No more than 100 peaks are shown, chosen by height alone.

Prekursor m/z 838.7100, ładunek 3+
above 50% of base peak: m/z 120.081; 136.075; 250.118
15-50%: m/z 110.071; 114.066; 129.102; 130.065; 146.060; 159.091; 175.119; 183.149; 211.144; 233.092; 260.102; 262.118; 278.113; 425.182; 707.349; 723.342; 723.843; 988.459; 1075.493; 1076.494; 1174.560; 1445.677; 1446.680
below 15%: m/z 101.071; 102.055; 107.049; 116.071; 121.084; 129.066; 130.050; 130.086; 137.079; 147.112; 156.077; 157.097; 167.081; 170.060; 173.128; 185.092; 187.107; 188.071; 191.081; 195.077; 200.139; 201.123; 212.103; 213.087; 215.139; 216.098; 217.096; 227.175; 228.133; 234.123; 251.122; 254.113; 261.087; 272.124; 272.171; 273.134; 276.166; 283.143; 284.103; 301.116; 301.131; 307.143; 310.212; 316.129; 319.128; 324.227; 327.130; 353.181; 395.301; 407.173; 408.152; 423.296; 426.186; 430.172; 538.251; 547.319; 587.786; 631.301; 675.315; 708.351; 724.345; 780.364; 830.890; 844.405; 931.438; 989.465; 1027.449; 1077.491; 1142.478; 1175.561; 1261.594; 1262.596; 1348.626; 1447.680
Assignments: y1 = 175.119 | y2 = 276.166 | y5 = 547.319 | y6 = 707.349 | y7 = 844.405 | y8 = 931.438 | y9 = 988.459 | y10 = 1075.493 | y10++ = 538.251 | y11 = 1174.560 | y11++ = 587.786 | y12 = 1261.594 | y12++ = 631.301 | y13 = 1348.626 | y14 = 1445.677 | y14++ = 723.342 | y15++ = 780.364 | y16++ = 830.890 | b2 = 278.113 | b3 = 425.182 | b2-H2O = 260.102 | b2-NH3 = 261.087 | b3-H2O = 407.173 | b3-NH3 = 408.152 | a2 = 250.118 | internal-PS-CO = 157.097 | internal-PS-H2O = 167.081 | internal-PS = 185.092 | internal-SV = 187.107 | internal-NP = 212.103 | internal-TL = 215.139 | internal-TN = 216.098 | internal-FN-CO = 234.123 | internal-PSS-H2O = 254.113 | internal-FN = 262.118 | internal-PSS = 272.124 | internal-NW-CO = 273.134 | internal-NW = 301.131 | internal-WE = 316.129 | internal-NWE = 430.172 | Imm-E = 102.055 | Imm-H = 110.071 | Imm-F = 120.081 | Imm-Y = 136.075 | Imm-W = 159.091 | Imm-F M+1 = 121.084 | Imm-Y M+1 = 137.079 | a2 M+1 = 251.122 | b3 M+1 = 426.186 | y6 M+1 = 708.351 | y14++ M+1 = 723.843 | y14++ M+2 = 724.345 | y9 M+1 = 989.465 | y10 M+1 = 1076.494 | y10 M+2 = 1077.491 | y11 M+1 = 1175.561 | y12 M+1 = 1262.596 | y14 M+1 = 1446.680 | y14 M+2 = 1447.680
Candidate: NYFNWETNPSSVSGSHC[Carbamidomethyl]GTLTR [99%]
PTMs: carbamidomethylation on C17 | Error: +2.1 ppm | Explained intensity: 73% | Backbone bonds with an ion: 16 of 21 | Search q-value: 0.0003 | Source protein: Regenerating islet-derived protein 3-gamma (Reg3g, P42854) | Location: 129-150 | Species: Rattus norvegicus | Termini: one end was not made by the enzyme | Order not shown by the fragments: N1-Y2, N4-E6, G18-L20

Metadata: Derived from Rattus norvegicus. Sample conditions: method: nanoLC-MS/MS, data-dependent acquisition, label-free. Peptides were produced with trypsin as the protease.